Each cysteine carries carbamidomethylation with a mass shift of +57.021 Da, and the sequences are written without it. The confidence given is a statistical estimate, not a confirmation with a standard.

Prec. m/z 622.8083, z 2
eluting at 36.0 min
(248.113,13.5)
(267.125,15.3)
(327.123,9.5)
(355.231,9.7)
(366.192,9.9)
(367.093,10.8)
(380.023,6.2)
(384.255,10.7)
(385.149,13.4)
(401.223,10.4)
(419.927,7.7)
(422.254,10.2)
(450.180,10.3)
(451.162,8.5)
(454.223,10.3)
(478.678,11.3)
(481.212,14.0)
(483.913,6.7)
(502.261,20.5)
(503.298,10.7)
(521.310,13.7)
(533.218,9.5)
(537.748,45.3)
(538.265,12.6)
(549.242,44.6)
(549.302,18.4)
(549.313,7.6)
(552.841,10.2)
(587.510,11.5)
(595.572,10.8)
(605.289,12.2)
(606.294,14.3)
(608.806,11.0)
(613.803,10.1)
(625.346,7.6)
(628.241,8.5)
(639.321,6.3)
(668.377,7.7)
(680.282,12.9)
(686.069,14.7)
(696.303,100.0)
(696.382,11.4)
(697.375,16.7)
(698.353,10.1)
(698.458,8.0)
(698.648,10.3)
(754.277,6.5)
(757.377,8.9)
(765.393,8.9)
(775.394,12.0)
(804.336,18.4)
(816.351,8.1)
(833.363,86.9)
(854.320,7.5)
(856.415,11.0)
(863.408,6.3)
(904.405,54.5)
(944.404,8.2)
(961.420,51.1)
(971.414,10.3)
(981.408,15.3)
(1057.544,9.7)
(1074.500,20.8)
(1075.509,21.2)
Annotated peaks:
mz,ion
450.18,y3 +CDR
549.24,y4 +V
696.30,y5 +F
833.36,y6 +H
904.41,y7 +A
961.42,y8 +G
481.21,y8^2
1074.50,y9 +L
537.75,y9^2
549.31,b6
696.38,b7 +F
816.35,y6-NH3
944.40,y8-NH3
613.80,precursor-H2O^2
355.23,internal LLGA
1075.51,y9 isotope
Match: GLLGAHFVCDR [99%]
Mods: only the fixed ones | Calculated mass: 1243.6132 Da | Mass error: -8.9 ppm | Matched intensity: 49% | Neutral mass: 1243.602 Da | Stretches of unproven order: G1-L2, C9-R11

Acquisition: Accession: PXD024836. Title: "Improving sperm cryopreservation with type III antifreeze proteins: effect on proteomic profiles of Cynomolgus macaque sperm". Sample details: organism: Macaca fascicularis; material: sperm. Proteolytic enzyme: trypsin. Acquisition was done on timsTOF Pro.